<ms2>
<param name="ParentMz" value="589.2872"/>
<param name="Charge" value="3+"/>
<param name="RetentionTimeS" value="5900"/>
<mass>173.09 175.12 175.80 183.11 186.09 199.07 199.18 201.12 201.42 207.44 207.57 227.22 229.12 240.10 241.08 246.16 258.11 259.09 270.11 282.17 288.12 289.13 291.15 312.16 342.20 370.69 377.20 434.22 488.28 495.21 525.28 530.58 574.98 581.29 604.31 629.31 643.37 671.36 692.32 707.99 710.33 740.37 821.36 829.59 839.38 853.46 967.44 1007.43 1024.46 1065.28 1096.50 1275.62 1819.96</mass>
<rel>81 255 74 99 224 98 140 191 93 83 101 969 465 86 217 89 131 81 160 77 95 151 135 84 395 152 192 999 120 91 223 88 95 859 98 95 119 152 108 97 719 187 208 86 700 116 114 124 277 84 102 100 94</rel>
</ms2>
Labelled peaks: y_1+ +R = 175.12; y_3+ +AM = 377.20; y_4+ +G = 434.22; y_5+ +F = 581.29; y_5++ = 291.15; y_6+ +E = 710.33; y_7+ +E = 839.38; y_8+ +Q = 967.44; y_9+ +G = 1024.46; b_2+ +LD = 229.12; b_3+ +I = 342.20; b_6+ +LDT = 671.36; y_2-NH3+ = 289.13; y_6-H2O+ = 692.32; y_7-H2O+ = 821.36; y_9-NH3+ = 1007.43; a_2+ = 201.12; a_6+ = 643.37; TA internal = 173.09; GQ internal = 186.09; QE-H2O internal = 240.10; EE-H2O internal = 241.08; QE internal = 258.11; EE internal = 259.09; DTA-H2O internal = 270.11; DTA internal = 288.12
Peptide: LDILDTAGQEEFGAMR, probability 99%
PTMs: none; Chemical formula: C75H120N20O27S; Calculated mass: 1764.8352 Da; Intensity explained: 66%; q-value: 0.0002

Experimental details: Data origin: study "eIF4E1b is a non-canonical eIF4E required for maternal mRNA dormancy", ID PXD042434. The sample was sourced from Danio rerio. Proteolysis was carried out with trypsin. Precursor fragmentation: HCD.